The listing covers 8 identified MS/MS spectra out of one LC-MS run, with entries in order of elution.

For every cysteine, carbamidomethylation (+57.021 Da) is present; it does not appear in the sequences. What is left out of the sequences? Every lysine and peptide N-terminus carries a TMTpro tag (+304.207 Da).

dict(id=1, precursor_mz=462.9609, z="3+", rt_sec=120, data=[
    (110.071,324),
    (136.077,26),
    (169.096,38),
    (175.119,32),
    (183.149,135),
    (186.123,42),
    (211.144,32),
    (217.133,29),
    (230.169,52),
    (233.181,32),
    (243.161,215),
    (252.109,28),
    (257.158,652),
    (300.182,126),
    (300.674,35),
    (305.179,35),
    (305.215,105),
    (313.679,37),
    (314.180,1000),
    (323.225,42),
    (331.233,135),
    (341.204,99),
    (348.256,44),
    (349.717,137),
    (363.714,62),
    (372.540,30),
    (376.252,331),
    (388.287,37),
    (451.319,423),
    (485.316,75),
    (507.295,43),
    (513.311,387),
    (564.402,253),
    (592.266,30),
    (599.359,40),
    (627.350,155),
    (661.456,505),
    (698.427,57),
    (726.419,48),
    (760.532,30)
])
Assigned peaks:
- imm(H), 110.07
- int PL-28, 183.15
- int PL, 211.14
- int HN, 252.11
- b2^2, 257.16
- tag ion, 305.22
- b3^2, 314.18
- y3^2, 331.23
- a1, 348.26
- b4^2, 363.71
- b1, 376.25
- y1, 451.32
- a2, 485.32
- b2, 513.31
- y2, 564.40
- a3, 599.36
- b3, 627.35
- y3, 661.46
- a4, 698.43
- b4, 726.42
Call: AHNVPLK
Est. probability: 0.99
Precursor mass error: -2.3 ppm; Share of listed intensity explained: 81%; Cleavages seen: 6 of 6

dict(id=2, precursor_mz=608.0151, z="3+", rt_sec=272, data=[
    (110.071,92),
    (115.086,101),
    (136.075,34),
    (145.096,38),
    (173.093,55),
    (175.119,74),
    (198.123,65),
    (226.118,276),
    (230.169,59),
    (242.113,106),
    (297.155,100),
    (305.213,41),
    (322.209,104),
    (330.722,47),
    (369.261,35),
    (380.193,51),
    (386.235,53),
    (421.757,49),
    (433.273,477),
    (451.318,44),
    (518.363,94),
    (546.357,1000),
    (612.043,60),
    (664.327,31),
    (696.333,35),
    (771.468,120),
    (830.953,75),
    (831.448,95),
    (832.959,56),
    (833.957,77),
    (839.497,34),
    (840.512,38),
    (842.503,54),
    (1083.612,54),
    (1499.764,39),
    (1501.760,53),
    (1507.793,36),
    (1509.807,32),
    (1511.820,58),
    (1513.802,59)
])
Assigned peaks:
- imm(Y), 136.08
- y1, 175.12
- tag ion, 305.21
- b1^2, 369.26
- y5, 696.33
Call: KIFEYETQR
Est. probability: 0.90
Precursor mass error: -2.6 ppm; Share of listed intensity explained: 5%; Cleavages seen: 3 of 8

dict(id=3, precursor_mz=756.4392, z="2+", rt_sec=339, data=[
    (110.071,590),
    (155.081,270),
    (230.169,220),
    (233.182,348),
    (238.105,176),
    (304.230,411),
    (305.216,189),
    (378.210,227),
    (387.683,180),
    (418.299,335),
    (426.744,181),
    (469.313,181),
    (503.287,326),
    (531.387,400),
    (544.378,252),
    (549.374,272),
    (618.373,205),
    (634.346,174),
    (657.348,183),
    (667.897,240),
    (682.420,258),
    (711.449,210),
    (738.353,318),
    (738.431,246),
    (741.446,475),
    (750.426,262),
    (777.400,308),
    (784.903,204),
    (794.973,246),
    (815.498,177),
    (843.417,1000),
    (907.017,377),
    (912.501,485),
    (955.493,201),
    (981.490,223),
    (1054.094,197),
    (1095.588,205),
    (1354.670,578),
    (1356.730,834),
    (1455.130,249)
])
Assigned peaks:
- tag ion, 305.22
- b1, 418.30
- b2, 531.39
- y6, 981.49
Call: ILPSDACK
Est. probability: 0.90
Precursor mass error: -2.4 ppm; Share of listed intensity explained: 9%; Cleavages seen: 2 of 7

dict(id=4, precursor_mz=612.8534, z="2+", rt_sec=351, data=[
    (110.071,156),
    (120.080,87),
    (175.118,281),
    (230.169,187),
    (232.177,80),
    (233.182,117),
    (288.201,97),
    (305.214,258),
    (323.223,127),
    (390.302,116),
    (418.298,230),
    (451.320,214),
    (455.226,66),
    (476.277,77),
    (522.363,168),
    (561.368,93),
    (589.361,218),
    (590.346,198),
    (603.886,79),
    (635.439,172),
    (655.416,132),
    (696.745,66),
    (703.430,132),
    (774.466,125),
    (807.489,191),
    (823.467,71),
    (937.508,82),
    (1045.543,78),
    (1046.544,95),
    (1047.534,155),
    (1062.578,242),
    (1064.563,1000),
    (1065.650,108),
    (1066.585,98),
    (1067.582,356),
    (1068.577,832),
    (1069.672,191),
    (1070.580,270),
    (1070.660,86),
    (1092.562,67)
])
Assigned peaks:
- imm(F), 120.08
- y1, 175.12
- y2, 288.20
- tag ion, 305.21
- b3, 476.28
- a4, 561.37
- b4, 589.36
- b6, 823.47
- b7, 937.51
Call: GGGIFSNLR
Est. probability: 0.90
Precursor mass error: -2.0 ppm; Share of listed intensity explained: 17%; Cleavages seen: 5 of 8

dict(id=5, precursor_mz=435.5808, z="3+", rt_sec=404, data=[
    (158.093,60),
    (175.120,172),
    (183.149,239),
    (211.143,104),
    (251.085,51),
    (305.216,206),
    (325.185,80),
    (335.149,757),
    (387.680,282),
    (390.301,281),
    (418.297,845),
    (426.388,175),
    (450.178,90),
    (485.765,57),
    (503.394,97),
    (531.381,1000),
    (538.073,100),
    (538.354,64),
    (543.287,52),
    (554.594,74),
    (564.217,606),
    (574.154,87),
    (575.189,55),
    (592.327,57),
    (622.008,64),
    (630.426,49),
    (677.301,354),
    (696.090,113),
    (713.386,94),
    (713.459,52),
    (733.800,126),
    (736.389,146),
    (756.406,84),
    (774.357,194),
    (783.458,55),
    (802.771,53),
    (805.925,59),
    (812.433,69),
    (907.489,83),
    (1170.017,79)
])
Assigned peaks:
- y1-17, 158.09
- y1, 175.12
- int LP-28, 183.15
- int LP, 211.14
- tag ion, 305.22
- int PLN, 325.19
- y2, 335.15
- y6^2, 387.68
- a1, 390.30
- b1, 418.30
- y3, 450.18
- b2, 531.38
- y4, 564.22
- y5, 677.30
- y6, 774.36
Call: LLPLNDCR
Est. probability: 0.99
Precursor mass error: -2.9 ppm; Share of listed intensity explained: 73%; Cleavages seen: 7 of 7

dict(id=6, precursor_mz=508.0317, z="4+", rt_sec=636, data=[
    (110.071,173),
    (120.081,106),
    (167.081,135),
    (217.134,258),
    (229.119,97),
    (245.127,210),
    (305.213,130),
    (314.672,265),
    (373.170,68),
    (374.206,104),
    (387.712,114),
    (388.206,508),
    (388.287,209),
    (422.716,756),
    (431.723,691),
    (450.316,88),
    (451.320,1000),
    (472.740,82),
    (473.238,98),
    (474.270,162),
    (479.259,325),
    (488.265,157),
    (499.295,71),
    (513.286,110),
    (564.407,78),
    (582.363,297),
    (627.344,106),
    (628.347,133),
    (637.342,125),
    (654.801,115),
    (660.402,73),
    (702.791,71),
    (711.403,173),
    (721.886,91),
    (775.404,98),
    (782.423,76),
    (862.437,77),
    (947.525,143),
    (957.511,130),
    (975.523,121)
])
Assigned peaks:
- imm(H), 110.07
- imm(F), 120.08
- int PF-28, 217.13
- int VE, 229.12
- int PF, 245.13
- tag ion, 305.21
- b3^2, 314.67
- b4^2, 388.21
- b5-18^2, 422.72
- b5^2, 431.72
- y1, 451.32
- int PFVE, 473.24
- b6-18^2, 479.26
- b6^2, 488.27
- b2, 499.30
- y2, 582.36
- y3, 711.40
- b4, 775.40
- b5, 862.44
- a6, 947.53
- b6-18, 957.51
- b6, 975.52
Call: GHEFSIPFVEMK
Est. probability: 0.99
Precursor mass error: -1.1 ppm; Share of listed intensity explained: 75%; Cleavages seen: 8 of 11

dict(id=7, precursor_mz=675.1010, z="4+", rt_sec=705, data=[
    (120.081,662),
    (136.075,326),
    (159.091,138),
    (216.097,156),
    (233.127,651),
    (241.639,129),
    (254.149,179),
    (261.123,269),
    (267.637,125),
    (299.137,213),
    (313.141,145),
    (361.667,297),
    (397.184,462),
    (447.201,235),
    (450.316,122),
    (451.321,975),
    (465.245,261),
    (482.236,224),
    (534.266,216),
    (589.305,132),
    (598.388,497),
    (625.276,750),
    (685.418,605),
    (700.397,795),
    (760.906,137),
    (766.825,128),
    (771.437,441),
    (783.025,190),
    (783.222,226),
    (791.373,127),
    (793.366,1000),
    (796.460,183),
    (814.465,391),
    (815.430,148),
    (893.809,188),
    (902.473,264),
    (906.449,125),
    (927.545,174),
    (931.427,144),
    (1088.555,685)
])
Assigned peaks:
- imm(F), 120.08
- imm(Y), 136.08
- int NT, 216.10
- y1, 451.32
- b1, 465.25
- y2, 598.39
- b2, 625.28
- y3, 685.42
- y10^2, 760.91
- b4, 793.37
- y4-18, 796.46
- y4, 814.47
- b5, 906.45
- y5, 927.55
Call: CCPAIGTLYNTNTLESFK
Est. probability: 0.99
Precursor mass error: -1.9 ppm; Share of listed intensity explained: 48%; Cleavages seen: 10 of 17

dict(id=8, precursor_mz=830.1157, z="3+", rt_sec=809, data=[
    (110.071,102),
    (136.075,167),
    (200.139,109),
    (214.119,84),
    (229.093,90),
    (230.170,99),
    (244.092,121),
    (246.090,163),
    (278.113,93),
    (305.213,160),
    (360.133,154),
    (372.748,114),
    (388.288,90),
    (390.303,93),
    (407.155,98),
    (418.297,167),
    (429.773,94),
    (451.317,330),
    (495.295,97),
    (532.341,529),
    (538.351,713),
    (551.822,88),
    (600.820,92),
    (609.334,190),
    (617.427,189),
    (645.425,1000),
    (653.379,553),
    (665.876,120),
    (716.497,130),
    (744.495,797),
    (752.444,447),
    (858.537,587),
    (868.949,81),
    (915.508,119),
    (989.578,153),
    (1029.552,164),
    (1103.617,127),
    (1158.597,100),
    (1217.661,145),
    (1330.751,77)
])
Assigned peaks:
- imm(Y), 136.08
- int VN, 214.12
- int NN, 229.09
- int EN, 244.09
- int NM, 246.09
- int NY, 278.11
- tag ion, 305.21
- int NMN, 360.13
- a1, 390.30
- int ENY, 407.16
- b1, 418.30
- y1, 451.32
- b2, 532.34
- y2, 538.35
- a3, 617.43
- b3, 645.43
- y3, 653.38
- a4, 716.50
- b4, 744.50
- y4, 752.44
- b5, 858.54
- y5, 915.51
- b6, 989.58
- y6, 1029.55
- b7, 1103.62
- y7, 1158.60
- b8, 1217.66
- b9, 1330.75
Call: LNLVNMNNIENYVDSK
Est. probability: 0.99
Precursor mass error: -1.4 ppm; Share of listed intensity explained: 86%; Cleavages seen: 15 of 15

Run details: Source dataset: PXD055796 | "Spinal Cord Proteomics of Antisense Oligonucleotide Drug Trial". Source organism: Homo sapiens. The sample: run type: fraction series; material: spinal cord tissue; extract: high-pH reversed-phase peptide fraction; fraction: 06. The digesting enzyme was trypsin. MS2 spectra: HCD, acquired on Orbitrap Astral.